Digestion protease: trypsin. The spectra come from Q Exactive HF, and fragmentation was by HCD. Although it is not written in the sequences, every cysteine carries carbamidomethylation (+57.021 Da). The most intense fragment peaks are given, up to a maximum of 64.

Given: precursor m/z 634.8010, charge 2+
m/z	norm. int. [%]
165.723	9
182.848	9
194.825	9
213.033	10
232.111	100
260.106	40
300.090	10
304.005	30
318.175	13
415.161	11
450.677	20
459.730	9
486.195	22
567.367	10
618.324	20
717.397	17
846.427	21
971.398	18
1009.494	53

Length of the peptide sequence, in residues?
Residue count: 11.

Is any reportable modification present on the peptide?
No, none.

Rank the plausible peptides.
CVYEVTQANGK, probability 0.99

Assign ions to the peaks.
318.18 (y3); 618.32 (y6); 717.40 (y7); 846.43 (y8); 1009.49 (y9); 260.11 (b2); 232.11 (a2)

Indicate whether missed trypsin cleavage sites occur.
Missed cleavages: none.

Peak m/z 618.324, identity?
That peak, m/z 618.324, is y6: the last 6 residues (TQANGK), charge 1+.